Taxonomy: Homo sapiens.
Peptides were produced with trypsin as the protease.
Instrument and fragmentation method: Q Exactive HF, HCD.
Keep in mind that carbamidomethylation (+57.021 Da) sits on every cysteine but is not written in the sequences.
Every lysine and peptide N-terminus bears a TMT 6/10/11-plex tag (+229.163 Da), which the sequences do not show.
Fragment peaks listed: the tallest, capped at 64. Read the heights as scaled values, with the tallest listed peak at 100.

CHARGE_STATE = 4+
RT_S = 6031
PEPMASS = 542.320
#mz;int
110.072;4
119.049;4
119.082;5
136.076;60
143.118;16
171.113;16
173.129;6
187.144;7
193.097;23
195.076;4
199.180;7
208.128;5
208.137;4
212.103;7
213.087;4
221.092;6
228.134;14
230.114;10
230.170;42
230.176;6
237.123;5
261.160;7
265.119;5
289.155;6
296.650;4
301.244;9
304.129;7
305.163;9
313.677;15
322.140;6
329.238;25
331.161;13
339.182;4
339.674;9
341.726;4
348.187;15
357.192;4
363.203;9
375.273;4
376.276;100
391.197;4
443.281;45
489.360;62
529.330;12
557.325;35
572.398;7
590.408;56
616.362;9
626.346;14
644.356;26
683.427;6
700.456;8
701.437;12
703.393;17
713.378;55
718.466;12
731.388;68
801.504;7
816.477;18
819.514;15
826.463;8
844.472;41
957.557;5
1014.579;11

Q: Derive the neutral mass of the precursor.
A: 2165.251 Da, obtained as 4 × (m/z − 1.00728).

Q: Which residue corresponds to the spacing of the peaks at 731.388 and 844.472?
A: Observed 113.084, residue mass 113.084, matched to leucine or isoleucine (L/I).

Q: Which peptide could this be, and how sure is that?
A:
- VNNSSLIGLGYTQTLK - very strong, 99%

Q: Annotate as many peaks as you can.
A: [(376.28, "y1"), (489.36, "y2"), (590.41, "y3"), (718.47, "y4"), (819.51, "y5"), (329.24, "b1"), (443.28, "b2"), (557.33, "b3"), (644.36, "b4"), (731.39, "b5"), (844.47, "b6"), (957.56, "b7"), (1014.58, "b8"), (572.40, "y3-H2O"), (700.46, "y4-H2O"), (701.44, "y4-NH3"), (801.50, "y5-H2O"), (626.35, "b4-H2O"), (713.38, "b5-H2O"), (826.46, "b6-H2O"), (301.24, "a1"), (529.33, "a3"), (616.36, "a4"), (703.39, "a5"), (816.48, "a6"), (143.12, "int. IG-CO"), (171.11, "int. IG"), (193.10, "int. GY-CO"), (212.10, "int. TQ-H2O"), (221.09, "int. GY"), (228.13, "int. GLG"), (230.11, "int. TQ"), (237.12, "int. YT-CO"), (265.12, "int. YT"), (304.13, "int. GYT-H2O"), (322.14, "int. GYT"), (331.16, "int. TQT"), (391.20, "int. GLGY"), (136.08, "Imm-Y"), (230.17, "tag ion")]

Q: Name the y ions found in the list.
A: y1, y2, y3, y4 and y5.

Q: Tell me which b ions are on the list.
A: b1, b2, b3, b4, b5, b6, b7 and b8.

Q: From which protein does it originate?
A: Non-selective voltage-gated ion channel VDAC1 (VDAC1, P21796), residues 237 to 252.

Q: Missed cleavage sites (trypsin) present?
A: Count: 0.